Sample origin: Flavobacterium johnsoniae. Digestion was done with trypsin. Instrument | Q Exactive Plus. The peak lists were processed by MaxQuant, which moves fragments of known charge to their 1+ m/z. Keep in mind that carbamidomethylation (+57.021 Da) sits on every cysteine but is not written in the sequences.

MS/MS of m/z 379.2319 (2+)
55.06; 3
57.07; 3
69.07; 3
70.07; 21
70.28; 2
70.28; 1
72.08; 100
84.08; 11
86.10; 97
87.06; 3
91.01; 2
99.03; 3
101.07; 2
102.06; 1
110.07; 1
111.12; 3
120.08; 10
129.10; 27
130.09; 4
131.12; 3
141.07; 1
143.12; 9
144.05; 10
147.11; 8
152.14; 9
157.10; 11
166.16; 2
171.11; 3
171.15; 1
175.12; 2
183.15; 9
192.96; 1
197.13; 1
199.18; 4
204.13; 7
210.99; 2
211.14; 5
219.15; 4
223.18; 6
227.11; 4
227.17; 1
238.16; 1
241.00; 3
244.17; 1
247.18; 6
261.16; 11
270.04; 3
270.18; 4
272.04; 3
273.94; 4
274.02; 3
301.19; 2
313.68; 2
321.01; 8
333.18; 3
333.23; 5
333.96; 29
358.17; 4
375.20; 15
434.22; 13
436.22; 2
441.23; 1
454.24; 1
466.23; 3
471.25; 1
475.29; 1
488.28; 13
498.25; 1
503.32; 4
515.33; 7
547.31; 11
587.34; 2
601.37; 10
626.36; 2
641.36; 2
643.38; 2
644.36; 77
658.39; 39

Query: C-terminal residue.
K, that is, lysine.

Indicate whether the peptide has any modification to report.
No, none.

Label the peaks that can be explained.
72.08 Imm-V | 86.10 Imm-L/I | 658.39 y6 | 129.10 a2 | 375.20 y3 | 488.28 y4 | 157.10 b2 | 261.16 y2 | 84.08 Imm-K-17 | 601.37 y5 | 143.12 internal GL-28 | 147.11 y1 | 130.09 y1-17 | 358.17 y3-17 | 270.18 b3 | 199.18 internal LI-28 | 171.11 internal GL | 87.06 Imm-N | 301.19 y5^2 | 641.36 y6-17 | 227.17 internal LI | 471.25 y4-17

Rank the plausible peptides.
VGLINNK (confidence 0.99)